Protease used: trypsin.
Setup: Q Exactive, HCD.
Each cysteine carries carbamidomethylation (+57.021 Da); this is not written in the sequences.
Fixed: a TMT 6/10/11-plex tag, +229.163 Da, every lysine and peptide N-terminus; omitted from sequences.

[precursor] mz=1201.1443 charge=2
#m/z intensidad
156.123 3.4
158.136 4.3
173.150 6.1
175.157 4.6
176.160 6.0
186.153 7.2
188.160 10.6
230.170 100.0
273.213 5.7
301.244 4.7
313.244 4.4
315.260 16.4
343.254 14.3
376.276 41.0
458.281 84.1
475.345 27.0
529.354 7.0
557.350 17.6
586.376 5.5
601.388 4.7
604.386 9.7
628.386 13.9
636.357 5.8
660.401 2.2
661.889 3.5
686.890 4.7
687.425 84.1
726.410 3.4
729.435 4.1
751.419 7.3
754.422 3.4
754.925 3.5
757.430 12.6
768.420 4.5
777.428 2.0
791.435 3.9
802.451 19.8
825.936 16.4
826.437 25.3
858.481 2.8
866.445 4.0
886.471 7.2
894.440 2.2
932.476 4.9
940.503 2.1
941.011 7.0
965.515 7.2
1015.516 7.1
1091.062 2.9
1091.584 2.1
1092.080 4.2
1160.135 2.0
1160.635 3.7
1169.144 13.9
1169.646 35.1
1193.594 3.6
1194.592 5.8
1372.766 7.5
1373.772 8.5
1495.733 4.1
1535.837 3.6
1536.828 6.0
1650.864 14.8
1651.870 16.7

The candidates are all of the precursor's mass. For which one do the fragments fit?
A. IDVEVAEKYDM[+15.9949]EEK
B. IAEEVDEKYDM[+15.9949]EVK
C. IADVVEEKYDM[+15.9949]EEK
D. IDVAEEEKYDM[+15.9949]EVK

D (IDVAEEEKYDM[+15.9949]EVK). Matched ions (b and y): 4 for A, 14 for B, 3 for C and 18 for D.

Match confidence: secure
Peak identities: {"y1": 376.276, "y2": 475.345, "y3": 604.386, "y4": 751.419, "y5": 866.445, "b1": 343.254, "b2": 458.281, "b3": 557.350, "b4": 628.386, "b5": 757.430, "b6": 886.471, "b7": 1015.516, "b8": 1372.766, "b8^2": 686.890, "b9": 1535.837, "b9^2": 768.420, "b10": 1650.864, "b10^2": 825.936, "y3-H2O": 586.376, "y4-CH4SO": 687.425, "y5-CH4SO": 802.451, "y6-CH4SO": 965.515, "a1": 315.260, "a3": 529.354, "a5": 729.435, "a6": 858.481, "parent-CH4SO^2": 1169.144, "int. KYD": 636.357, "intact tag": 230.170, "b10^2 13C": 826.437, "parent-CH4SO^2 13C": 1169.646, "b8 13C": 1373.772, "b9 13C": 1536.828, "b10 13C": 1651.870}